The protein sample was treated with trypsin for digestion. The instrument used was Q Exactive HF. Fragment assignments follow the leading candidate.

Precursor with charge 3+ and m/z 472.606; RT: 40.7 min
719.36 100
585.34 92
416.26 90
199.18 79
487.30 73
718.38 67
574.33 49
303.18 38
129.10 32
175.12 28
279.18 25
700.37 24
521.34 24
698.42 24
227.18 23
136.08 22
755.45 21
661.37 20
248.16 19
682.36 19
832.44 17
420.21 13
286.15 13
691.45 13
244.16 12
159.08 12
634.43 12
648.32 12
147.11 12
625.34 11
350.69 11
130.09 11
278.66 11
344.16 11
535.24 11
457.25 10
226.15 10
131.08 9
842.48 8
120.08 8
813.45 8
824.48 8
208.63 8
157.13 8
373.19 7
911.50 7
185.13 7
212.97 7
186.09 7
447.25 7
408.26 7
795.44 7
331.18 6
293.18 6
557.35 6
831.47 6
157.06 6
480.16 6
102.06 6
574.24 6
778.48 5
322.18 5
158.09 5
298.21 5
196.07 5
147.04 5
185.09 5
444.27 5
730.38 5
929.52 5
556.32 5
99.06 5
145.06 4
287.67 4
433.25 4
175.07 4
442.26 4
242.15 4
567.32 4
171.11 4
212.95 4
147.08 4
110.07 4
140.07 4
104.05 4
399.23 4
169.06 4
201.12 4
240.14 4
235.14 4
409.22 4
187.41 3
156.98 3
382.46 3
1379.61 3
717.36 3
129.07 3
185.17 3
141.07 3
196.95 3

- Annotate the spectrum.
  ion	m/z
y1	175.12
y2	303.18
y3	416.26
y3^2+	208.63
y4	487.30
y5	574.33
y5^2+	287.67
y6	661.37
y6^2+	331.18
y7	718.38
y8	831.47
b2	226.15
b3	373.19
b5	585.34
b5^2+	293.18
b6	698.42
b7	755.45
b8	842.48
b9	929.52
y1-NH3	158.09
y2-NH3	286.15
y3-NH3	399.23
y5-H2O	556.32
y5-H2O^2+	278.66
y6-H2O^2+	322.18
y7-H2O	700.37
y7-H2O^2+	350.69
y8-H2O	813.45
b4-CH4SO	408.26
b5-CH4SO	521.34
b5-H2O	567.32
b6-CH4SO	634.43
b7-CH4SO	691.45
b8-CH4SO	778.48
b8-H2O	824.48
b9-H2O	911.50
a5	557.35
int(SA-CO)	131.08
int(SA-H2O)	141.07
int(GS)	145.06
int(SS-CO)	147.08
int(SS-H2O)	157.06
int(AL-CO)	157.13
int(SA)	159.08
int(LG)	171.11
int(SS)	175.07
int(AL)	185.13
int(LQ)	242.15
int(PM[Oxidation]V)	344.16
int(PM[Oxidation]VI)	457.25
imm. M	104.05

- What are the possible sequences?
  KPM[Oxidation]VILGSSALQR
Probability: 0.99
Further peaks fit a co-eluting peptide: IIALDGDTK/2 at m/z 473.27, with y1 147.11, b2 227.18, y2 248.16, b3 298.21, y4 420.21, y5 535.24, y6 648.32, y7 719.36, y8 832.44